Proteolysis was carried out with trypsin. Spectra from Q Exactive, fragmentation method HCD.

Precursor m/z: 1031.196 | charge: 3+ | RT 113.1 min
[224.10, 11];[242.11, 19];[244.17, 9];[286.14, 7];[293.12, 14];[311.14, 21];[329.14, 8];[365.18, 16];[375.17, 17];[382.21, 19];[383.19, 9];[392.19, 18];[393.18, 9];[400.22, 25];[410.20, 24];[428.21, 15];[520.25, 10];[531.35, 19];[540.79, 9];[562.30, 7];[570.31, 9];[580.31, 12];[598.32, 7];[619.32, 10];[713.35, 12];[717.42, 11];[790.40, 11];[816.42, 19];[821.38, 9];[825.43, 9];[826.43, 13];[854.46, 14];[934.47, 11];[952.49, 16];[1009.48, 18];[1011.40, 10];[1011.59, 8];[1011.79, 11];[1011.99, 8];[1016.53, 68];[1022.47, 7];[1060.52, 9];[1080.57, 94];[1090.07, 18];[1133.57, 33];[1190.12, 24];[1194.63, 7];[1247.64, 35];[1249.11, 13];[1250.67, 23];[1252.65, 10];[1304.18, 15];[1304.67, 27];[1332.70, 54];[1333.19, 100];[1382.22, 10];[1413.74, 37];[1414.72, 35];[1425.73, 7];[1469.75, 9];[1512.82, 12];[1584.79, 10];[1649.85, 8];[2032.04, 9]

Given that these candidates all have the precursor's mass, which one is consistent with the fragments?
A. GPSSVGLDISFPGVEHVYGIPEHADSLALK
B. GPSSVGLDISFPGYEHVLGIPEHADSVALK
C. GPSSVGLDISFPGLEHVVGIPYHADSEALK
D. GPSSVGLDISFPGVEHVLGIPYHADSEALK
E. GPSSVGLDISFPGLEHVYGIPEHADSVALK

A
Per candidate, the matched b and y ions number 28 for A, 17 for B, 17 for C, 22 for D and 17 for E.

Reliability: almost certain, 99%
Assigned peaks: {"224.10": "b3-H2O", "242.11": "b3", "286.14": "int GLD", "311.14": "b4-H2O", "329.14": "b4", "383.19": "int PGVE", "400.22": "a5", "410.20": "b5-H2O", "428.21": "b5", "520.25": "int PGVEH", "531.35": "y5", "540.79": "y10++", "580.31": "b7-H2O", "598.32": "b7", "619.32": "int PGVEHV", "713.35": "b8", "717.42": "y7", "790.40": "b16++", "816.42": "y15-H2O++", "825.43": "y15++", "826.43": "b9", "854.46": "y8", "1016.53": "y19++", "1060.52": "b11", "1080.57": "y10", "1090.07": "y20++", "1133.57": "y21++", "1190.12": "y22++", "1247.64": "y23++", "1250.67": "y12", "1304.18": "y24++", "1304.67": "y24++ isotope", "1332.70": "y25++", "1333.19": "y25++ isotope", "1382.22": "y26++", "1413.74": "y13", "1425.73": "y27++", "1512.82": "y14", "1649.85": "y15", "2032.04": "y19"}